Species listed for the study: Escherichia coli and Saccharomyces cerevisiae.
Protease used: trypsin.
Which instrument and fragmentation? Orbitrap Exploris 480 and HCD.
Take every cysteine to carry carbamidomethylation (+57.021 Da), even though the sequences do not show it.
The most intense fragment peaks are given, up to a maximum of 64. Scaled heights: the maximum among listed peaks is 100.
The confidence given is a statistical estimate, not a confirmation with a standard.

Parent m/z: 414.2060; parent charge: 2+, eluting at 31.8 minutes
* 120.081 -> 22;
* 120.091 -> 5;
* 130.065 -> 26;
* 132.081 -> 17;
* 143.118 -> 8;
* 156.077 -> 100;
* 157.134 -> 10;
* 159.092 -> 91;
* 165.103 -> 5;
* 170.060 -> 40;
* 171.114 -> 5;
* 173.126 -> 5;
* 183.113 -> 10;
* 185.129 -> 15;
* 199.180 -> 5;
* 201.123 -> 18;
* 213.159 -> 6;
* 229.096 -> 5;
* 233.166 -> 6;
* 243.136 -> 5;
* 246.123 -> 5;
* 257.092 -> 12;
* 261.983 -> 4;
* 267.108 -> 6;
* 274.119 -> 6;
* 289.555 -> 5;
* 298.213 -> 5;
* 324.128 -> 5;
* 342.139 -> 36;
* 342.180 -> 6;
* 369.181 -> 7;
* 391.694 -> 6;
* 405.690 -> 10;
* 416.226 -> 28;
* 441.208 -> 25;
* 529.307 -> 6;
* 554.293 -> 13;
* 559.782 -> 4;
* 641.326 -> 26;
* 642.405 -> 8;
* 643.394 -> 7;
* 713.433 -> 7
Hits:
1. WSLVGEH (very strong, 99%)
Elemental formula: C38H54N10O11 | Theoretical neutral mass: 826.3974 Da | Precursor mass error: +0.1 ppm | Share of listed intensity explained: 56% | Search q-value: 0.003 | Protein: UDP-N-acetylmuramate--L-alanyl-gamma-D-glutamyl-meso-2,6-diaminoheptandioate ligase (mpl, P37773) | Residues: 273-279 | Protein's organism: Escherichia coli | Specificity: one end was not made by the enzyme | Order not fixed by the main ion series: G5-E6
Annotated peaks:
* 120.081 -> 22 "unknown";
* 120.091 -> 5 "unknown";
* 130.065 -> 26 "unknown";
* 132.081 -> 17 "unknown";
* 143.118 -> 8 "unknown";
* 156.077 -> 100 "y_1";
* 157.134 -> 10 "unknown";
* 159.092 -> 91 "Imm-W";
* 165.103 -> 5 "unknown";
* 170.060 -> 40 "unknown";
* 171.114 -> 5 "unknown";
* 173.126 -> 5 "unknown";
* 183.113 -> 10 "internal-SL-H2O";
* 185.129 -> 15 "unknown";
* 199.180 -> 5 "unknown";
* 201.123 -> 18 "internal-SL";
* 213.159 -> 6 "internal-LV";
* 229.096 -> 5 "unknown";
* 233.166 -> 6 "unknown";
* 243.136 -> 5 "unknown";
* 246.123 -> 5 "a_2";
* 257.092 -> 12 "unknown";
* 261.983 -> 4 "unknown";
* 267.108 -> 6 "y_2-H2O";
* 274.119 -> 6 "b_2";
* 289.555 -> 5 "unknown";
* 298.213 -> 5 "unknown";
* 324.128 -> 5 "y_3-H2O";
* 342.139 -> 36 "y_3";
* 342.180 -> 6 "unknown";
* 369.181 -> 7 "unknown";
* 391.694 -> 6 "unknown";
* 405.690 -> 10 "precursor-NH3^2+";
* 416.226 -> 28 "unknown";
* 441.208 -> 25 "y_4";
* 529.307 -> 6 "unknown";
* 554.293 -> 13 "y_5";
* 559.782 -> 4 "unknown";
* 641.326 -> 26 "y_6";
* 642.405 -> 8 "unknown";
* 643.394 -> 7 "unknown";
* 713.433 -> 7 "unknown"